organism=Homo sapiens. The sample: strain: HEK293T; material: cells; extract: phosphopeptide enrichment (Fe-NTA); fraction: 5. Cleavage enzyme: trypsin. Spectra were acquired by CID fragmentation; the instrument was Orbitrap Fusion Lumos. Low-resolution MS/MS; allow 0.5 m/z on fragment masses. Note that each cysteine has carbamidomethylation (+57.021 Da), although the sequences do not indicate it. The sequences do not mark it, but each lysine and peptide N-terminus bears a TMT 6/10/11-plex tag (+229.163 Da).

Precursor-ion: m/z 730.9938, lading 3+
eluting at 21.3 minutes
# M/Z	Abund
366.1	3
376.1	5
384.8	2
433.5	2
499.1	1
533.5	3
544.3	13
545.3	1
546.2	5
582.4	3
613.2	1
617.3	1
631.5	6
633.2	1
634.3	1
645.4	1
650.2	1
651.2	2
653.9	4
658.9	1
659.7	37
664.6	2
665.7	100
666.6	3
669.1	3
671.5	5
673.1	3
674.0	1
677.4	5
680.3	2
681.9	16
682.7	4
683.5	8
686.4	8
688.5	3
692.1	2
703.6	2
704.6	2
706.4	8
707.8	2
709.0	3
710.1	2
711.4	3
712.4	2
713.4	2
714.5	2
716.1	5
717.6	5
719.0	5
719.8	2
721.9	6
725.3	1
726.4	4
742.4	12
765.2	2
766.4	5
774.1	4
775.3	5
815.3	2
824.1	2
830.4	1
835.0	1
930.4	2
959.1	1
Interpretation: GSGDIS[Phospho]SDSIDHS[Phospho]PAK
Posterior probability: 0.50
Close rivals: GSGDIS[Phospho]SDS[Phospho]IDHSPAK (prob. 0.35); GSGDISS[Phospho]DSIDHS[Phospho]PAK (prob. 0.05)
Organism: Homo sapiens | Measured neutral mass: 2189.960 Da
Fragment ions, taking the likeliest candidate: y3 544.3, y10++ 683.5, b13-H3PO4++ 775.3, b4 546.2, y8++ 582.4, y4 711.4, y8-H3PO4++ 533.5, b12-H3PO4++ 692.1, y3 isotope 545.3